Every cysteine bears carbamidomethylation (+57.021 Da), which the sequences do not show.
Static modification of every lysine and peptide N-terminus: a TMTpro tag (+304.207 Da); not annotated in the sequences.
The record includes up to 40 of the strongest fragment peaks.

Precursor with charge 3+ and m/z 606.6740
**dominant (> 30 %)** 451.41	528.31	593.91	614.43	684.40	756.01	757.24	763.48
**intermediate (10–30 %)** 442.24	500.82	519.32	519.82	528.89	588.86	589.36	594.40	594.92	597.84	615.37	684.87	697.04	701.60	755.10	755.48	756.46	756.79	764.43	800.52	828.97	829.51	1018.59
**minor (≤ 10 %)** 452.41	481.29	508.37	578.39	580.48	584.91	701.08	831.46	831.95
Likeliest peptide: TTAGQPTGWYK
Est. probability: 0.99
Alternatives: none close
Modifications: only the fixed ones
Formula: C71[13C]14H130N16[15N]4O23
Monoisotopic mass: 1816.9969 Da
Precursor error: +1.8 ppm
Matched intensity: 48%
Bond coverage: 6 of 10
Residues the ladder does not order: T1-A3, G4-Q5, P6-T7
Peak assignments: 451.41 y1 | 452.41 y1 M+1 | 481.29 b7^2 | 528.31 y6^2 | 578.39 b3 | 593.91 b9-18^2 | 614.43 y2 | 615.37 y2 M+1 | 684.40 b10^2 | 763.48 b5 | 764.43 b5 M+1 | 800.52 y3 | 1018.59 b8

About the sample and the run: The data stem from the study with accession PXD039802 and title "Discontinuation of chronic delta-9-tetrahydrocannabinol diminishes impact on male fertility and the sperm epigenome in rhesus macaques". Organism: Macaca mulatta. Sample details: run type: fraction series; material: seminal fluid; mixed conditions: pre-THC, moderate THC, heavy THC and post-discontinuation samples plus pooled reference. Digest: trypsin. Spectra from Orbitrap Fusion. The fragment scans are low resolution (about ±0.5 m/z).